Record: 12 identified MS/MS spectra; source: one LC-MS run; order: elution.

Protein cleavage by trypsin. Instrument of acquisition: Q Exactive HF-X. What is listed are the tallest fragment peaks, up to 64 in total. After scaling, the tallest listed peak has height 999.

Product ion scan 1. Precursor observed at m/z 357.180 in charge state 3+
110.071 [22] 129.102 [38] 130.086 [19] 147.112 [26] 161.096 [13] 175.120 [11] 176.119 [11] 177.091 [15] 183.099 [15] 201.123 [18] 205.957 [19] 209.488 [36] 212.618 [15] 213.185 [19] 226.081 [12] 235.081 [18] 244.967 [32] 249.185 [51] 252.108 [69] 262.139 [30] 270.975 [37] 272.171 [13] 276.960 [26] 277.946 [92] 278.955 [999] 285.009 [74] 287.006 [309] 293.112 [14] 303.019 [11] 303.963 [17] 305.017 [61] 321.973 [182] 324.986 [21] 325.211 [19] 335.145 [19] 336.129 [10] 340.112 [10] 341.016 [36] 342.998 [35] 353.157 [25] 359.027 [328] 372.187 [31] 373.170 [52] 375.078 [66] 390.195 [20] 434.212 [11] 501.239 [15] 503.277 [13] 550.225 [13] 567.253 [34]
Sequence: NHTVDIQDK, probability 90%
Identified fragments: b2 (252.11), y3-NH3 (373.17), y1-H2O (129.10), b5 (567.25), y3-H2O (372.19), y2 (262.14), y1 (147.11), b3 (353.16), H immonium (110.07), y3 (390.20), b3-H2O (335.15), y1-NH3 (130.09), b2-NH3 (235.08), y4 (503.28), b5-NH3 (550.23), b4-H2O (434.21), b3-NH3 (336.13)

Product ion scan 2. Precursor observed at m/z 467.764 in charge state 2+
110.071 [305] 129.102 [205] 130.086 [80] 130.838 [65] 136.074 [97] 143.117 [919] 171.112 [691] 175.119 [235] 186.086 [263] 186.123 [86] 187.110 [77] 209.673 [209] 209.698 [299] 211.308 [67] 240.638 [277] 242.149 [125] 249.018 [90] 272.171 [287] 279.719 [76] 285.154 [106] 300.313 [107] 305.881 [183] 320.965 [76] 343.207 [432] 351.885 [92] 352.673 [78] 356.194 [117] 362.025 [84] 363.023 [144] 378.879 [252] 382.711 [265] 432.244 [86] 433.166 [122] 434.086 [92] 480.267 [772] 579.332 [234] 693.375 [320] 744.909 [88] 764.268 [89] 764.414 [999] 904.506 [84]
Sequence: AVANVHAPR, probability 99%
Identified fragments: y7 (764.41), a2 (143.12), y4 (480.27), b2 (171.11), y3 (343.21), y6 (693.38), H immonium (110.07), y2 (272.17), y4^2 (240.64), y7^2 (382.71), internal AN (186.09), y1 (175.12), y5 (579.33), b3 (242.15), b4 (356.19), internal VAN (285.15), y8^2 (432.24)

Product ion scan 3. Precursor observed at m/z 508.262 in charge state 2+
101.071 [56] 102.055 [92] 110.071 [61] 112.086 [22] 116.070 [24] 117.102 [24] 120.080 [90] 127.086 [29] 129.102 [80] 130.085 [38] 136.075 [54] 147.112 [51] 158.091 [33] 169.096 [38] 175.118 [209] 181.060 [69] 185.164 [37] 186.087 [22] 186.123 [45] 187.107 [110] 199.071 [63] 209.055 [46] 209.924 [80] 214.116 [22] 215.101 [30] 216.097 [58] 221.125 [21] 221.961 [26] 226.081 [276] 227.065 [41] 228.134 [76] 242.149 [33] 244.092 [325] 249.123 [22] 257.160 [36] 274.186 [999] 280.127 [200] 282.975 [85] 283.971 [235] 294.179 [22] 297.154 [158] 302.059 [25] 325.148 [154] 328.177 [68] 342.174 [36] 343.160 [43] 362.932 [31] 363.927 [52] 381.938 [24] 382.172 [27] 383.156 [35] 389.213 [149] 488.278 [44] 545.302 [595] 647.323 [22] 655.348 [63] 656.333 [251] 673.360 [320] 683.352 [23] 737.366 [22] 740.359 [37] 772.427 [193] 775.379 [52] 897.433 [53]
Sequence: ENVQGVDVR, probability 99%
Identified fragments: y2 (274.19), y5 (545.30), b2 (244.09), y6 (673.36), b2-H2O (226.08), y6-NH3 (656.33), y1 (175.12), y7 (772.43), b3-H2O (325.15), y3 (389.21), internal VD-CO (187.11), a1 (102.06), internal VQ (228.13), y6-H2O^2 (328.18), y6-H2O (655.35), a2 (216.10), Q immonium (101.07), internal NV-CO (186.12), y4 (488.28), b3 (343.16), b2-NH3 (227.07), internal NVQ (342.17), y2-NH3 (257.16), y1-NH3 (158.09), internal VD (215.10), internal QG (186.09), internal NV (214.12), R-NH3 immonium (112.09)

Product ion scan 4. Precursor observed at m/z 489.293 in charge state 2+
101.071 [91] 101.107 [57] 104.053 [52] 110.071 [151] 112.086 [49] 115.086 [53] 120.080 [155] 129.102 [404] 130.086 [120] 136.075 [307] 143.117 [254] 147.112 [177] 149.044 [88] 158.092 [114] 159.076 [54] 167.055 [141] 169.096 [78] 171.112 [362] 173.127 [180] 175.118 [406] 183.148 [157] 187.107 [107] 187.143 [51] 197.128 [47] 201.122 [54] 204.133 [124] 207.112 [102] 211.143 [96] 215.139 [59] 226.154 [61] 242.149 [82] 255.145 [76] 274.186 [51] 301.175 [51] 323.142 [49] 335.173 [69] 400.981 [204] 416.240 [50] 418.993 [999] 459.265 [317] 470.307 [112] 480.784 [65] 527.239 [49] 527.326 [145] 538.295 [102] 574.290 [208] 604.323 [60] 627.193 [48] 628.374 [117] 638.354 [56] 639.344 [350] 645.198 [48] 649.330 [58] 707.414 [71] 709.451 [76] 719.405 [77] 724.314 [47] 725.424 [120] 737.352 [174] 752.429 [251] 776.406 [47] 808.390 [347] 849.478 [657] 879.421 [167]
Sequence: KPLTLSYR, probability 99%
Identified fragments: y7 (849.48), y1 (175.12), y5 (639.34), Y immonium (136.08), y6 (752.43), y1-NH3 (158.09), y4 (538.30), b2 (226.15), a1 (101.11), y7-H2O^2 (416.24), R-NH3 immonium (112.09)

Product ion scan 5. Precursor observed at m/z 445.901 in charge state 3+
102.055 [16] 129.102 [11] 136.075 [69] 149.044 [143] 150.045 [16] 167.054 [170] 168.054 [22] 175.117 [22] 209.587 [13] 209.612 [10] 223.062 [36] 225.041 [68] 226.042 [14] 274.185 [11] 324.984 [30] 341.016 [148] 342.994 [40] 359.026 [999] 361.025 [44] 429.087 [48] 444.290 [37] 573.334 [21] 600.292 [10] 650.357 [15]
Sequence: KVDQEYEGIVR, probability 90%
Identified fragments: Y immonium (136.08), y4 (444.29), y1 (175.12), y5 (573.33), E immonium (102.06), y2 (274.19), b5 (600.29)

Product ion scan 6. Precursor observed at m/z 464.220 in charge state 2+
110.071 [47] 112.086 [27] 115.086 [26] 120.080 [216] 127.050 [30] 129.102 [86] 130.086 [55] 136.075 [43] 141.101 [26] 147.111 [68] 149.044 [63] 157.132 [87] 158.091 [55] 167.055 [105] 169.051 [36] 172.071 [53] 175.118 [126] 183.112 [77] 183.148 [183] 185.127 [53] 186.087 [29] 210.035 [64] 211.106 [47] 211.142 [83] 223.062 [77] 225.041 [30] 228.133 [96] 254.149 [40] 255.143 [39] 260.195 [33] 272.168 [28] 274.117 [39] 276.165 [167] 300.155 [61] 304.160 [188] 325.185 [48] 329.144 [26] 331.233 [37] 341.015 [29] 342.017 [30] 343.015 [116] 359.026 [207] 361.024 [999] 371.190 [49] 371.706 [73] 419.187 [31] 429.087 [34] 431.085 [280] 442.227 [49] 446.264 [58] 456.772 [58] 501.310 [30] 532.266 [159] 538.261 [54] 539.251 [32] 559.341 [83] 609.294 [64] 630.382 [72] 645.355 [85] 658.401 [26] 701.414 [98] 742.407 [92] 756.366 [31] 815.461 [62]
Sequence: GNFAFDTR, probability 90%
Identified fragments: F immonium (120.08), y2 (276.17), y1 (175.12), y5 (609.29), y1-NH3 (158.09), y4 (538.26), b2 (172.07), y6 (756.37), R-NH3 immonium (112.09)

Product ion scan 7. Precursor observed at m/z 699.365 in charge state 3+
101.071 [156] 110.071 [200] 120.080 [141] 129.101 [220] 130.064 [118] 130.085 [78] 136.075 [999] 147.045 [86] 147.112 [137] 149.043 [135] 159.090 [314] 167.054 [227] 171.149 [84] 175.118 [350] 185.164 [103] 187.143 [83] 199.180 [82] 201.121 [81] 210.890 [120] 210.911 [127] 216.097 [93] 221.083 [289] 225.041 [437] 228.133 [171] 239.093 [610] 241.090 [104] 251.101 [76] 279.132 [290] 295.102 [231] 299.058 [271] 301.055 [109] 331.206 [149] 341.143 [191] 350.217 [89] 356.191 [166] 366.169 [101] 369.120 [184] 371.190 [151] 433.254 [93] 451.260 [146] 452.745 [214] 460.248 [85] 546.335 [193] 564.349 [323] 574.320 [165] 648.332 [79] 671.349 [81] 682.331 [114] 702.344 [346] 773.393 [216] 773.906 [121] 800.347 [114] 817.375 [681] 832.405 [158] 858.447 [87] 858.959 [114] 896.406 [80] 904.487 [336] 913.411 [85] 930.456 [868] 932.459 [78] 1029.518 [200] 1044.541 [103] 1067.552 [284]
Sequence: VLHTLPQDYVIDNQEGVR, probability 99%
Identified fragments: Y immonium (136.08), y8 (930.46), y7 (817.38), y1 (175.12), y6 (702.34), b8 (904.49), b5 (564.35), b9 (1067.55), b8^2 (452.75), H immonium (110.07), y9 (1029.52), b5-H2O (546.34), internal PQD (341.14), Q immonium (101.07), y3 (331.21), b4 (451.26), y7-NH3 (800.35), a2 (185.16), b4-H2O (433.25), b3 (350.22), y4 (460.25)

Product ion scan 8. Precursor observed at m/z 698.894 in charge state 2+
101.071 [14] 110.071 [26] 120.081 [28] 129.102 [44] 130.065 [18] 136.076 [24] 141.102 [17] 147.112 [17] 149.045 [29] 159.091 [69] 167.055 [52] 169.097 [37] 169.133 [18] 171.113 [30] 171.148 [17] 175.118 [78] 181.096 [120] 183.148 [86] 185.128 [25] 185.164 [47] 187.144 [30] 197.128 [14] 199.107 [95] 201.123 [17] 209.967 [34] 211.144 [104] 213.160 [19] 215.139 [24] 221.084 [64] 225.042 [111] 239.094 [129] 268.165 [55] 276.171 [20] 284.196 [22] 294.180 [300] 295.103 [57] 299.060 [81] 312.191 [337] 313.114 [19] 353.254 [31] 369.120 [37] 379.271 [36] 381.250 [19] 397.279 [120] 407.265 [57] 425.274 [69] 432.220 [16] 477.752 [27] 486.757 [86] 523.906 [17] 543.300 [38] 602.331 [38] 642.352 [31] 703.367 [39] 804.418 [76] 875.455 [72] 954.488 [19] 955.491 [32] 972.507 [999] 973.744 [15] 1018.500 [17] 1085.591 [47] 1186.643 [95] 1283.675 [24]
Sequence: LPTLPATTGIQER, probability 99%
Identified fragments: y9 (972.51), b3 (312.19), b3-H2O (294.18), internal PT-H2O (181.10), a4 (397.28), b2 (211.14), y11 (1186.64), internal PT (199.11), a2 (183.15), y9^2 (486.76), y1 (175.12), y7 (804.42), y8 (875.46), b4 (425.27), b4-H2O (407.27), y10 (1085.59), y6 (703.37), y10^2 (543.30), internal PA (169.10), y12^2 (642.35), internal TL-CO (187.14), internal GI (171.11), y9-H2O^2 (477.75), internal TL (215.14), a3 (284.20), y9-H2O (954.49), internal PA-CO (141.10), y3 (432.22), internal TL-H2O (197.13), Q immonium (101.07)

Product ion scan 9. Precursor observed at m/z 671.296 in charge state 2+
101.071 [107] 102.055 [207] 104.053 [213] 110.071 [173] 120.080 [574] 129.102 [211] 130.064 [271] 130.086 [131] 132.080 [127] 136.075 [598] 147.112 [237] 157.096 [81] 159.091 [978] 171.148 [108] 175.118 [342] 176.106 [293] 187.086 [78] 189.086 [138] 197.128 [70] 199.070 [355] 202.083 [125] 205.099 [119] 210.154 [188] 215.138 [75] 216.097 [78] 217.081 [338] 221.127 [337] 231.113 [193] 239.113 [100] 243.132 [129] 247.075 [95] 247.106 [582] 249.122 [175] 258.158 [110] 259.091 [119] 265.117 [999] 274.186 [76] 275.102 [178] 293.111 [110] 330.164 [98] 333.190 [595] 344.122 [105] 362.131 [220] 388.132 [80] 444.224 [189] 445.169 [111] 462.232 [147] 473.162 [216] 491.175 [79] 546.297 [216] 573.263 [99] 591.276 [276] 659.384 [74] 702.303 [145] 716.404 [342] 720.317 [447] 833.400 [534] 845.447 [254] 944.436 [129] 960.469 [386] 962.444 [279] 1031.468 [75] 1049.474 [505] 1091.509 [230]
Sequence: EYSELEEEWK, probability 99%
Identified fragments: a2 (265.12), W immonium (159.09), Y immonium (136.08), y2 (333.19), y6 (833.40), y8 (1049.47), y5 (720.32), internal SE-H2O (199.07), internal SE (217.08), y7 (962.44), y4 (591.28), y1 (147.11), b3-H2O (362.13), y1-H2O (129.10), a1 (102.06), y3-H2O (444.22), b2-H2O (275.10), y3 (462.23), y5-H2O (702.30), internal SE-CO (189.09), y1-NH3 (130.09), internal EL (243.13), y7-H2O (944.44), internal EE (259.09), internal EEW (445.17), b2 (293.11), y4-H2O (573.26), internal SEL (330.16), internal EEE (388.13), b4-H2O (491.18), internal EL-CO (215.14), y8-H2O (1031.47)

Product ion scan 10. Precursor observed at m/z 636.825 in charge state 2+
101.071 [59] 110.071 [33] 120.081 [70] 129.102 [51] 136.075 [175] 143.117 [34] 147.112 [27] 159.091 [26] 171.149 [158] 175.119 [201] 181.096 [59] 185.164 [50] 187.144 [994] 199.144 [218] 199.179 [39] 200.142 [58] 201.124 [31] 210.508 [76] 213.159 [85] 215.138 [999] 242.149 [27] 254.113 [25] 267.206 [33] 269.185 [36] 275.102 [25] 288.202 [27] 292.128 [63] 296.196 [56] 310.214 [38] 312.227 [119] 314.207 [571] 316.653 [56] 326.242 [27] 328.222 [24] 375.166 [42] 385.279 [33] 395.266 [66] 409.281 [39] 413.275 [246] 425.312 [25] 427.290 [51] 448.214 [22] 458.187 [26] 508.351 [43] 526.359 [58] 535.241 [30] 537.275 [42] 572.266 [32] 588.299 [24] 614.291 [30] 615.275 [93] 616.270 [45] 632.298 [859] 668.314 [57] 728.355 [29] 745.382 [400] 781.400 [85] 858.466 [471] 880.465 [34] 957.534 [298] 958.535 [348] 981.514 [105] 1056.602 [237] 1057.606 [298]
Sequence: YQTVIMGASFR, probability 90%
Identified fragments: y1 (175.12), Y immonium (136.08), y9 (981.51), y7 (781.40), F immonium (120.08), b2 (292.13), Q immonium (101.07), y6 (668.31), y5 (537.28), b3-H2O (375.17), y8 (880.47), b2-NH3 (275.10), b5-NH3 (588.30)
Likely interfering peptide: TIVVILPSSGER [z=2] - b2 (215.14), b3 (314.21), b4 (413.28), y4 (448.21), b5 (526.36), y5 (535.24), y6 (632.30), y7 (745.38), y8 (858.47), y9 (957.53), y10 (1056.60)

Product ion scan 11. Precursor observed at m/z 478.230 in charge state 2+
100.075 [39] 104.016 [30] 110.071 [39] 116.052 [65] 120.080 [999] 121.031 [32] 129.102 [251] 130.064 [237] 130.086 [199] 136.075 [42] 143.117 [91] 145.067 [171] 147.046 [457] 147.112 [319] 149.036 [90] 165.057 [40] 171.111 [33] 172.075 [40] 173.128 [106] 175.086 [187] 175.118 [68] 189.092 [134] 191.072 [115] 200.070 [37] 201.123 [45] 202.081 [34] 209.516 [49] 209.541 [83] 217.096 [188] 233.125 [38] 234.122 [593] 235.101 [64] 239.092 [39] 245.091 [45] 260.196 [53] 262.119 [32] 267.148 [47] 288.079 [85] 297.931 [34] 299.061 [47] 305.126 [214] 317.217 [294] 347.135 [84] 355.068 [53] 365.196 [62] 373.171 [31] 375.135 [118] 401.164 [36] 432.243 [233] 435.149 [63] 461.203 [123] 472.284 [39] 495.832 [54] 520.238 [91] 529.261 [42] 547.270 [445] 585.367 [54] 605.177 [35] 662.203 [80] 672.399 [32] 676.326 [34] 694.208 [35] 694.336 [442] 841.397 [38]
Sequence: NFFDDGLK, probability 99%
Identified fragments: F immonium (120.08), a2 (234.12), y5 (547.27), y6 (694.34), y1 (147.11), y3 (317.22), y1-H2O (129.10), y4 (432.24), y1-NH3 (130.09), internal GL-CO (143.12), internal DDG (288.08), internal FDDG (435.15), y2 (260.20), b2-NH3 (245.09), y5-H2O (529.26), y7 (841.40), internal DDGL (401.16), y6-H2O (676.33), internal GL (171.11), b2 (262.12)

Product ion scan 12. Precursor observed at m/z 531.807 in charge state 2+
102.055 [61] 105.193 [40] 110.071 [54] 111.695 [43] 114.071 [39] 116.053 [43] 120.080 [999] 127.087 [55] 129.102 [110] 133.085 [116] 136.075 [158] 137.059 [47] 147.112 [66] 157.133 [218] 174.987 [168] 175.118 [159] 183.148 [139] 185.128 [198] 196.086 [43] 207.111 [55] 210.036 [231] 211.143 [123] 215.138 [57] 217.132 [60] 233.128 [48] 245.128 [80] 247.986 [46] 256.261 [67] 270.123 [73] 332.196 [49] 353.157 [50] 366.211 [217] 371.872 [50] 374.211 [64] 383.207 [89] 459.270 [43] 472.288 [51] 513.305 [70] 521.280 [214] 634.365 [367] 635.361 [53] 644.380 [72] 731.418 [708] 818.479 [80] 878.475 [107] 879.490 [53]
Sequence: LAFPLFQAR, probability 99%
Identified fragments: F immonium (120.08), y6 (731.42), y5 (634.37), a2 (157.13), y6^2 (366.21), y4 (521.28), b2 (185.13), y1 (175.12), internal PL-CO (183.15), internal PL (211.14), y7 (878.48), internal FP (245.13), y3 (374.21), internal FP-CO (217.13), b3 (332.20)